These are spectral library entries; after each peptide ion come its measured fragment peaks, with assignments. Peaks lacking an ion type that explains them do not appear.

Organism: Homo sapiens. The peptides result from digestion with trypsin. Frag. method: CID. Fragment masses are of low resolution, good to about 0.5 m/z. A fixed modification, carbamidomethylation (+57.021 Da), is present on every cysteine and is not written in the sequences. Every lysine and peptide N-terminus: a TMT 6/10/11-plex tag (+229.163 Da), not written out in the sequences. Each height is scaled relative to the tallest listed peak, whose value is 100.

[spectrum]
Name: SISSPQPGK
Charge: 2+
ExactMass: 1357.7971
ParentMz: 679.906
317.23   21 b1
376.32   17 y1
402.28   9 a2
430.31   20 b2
517.26   28 b3
530.28   100 y3
531.27   14 y3 13C
576.31   11 a4
586.26   17 b4-H2O
604.25   49 b4
605.28   8 b4 13C
658.12   9 y4
671.05   62 precursor-H2O^2
755.37   73 y5
756.51   8 y5 13C
829.52   60 b6
842.43   23 y6
929.41   29 y7
1042.75   11 y8
Confidence: 0.99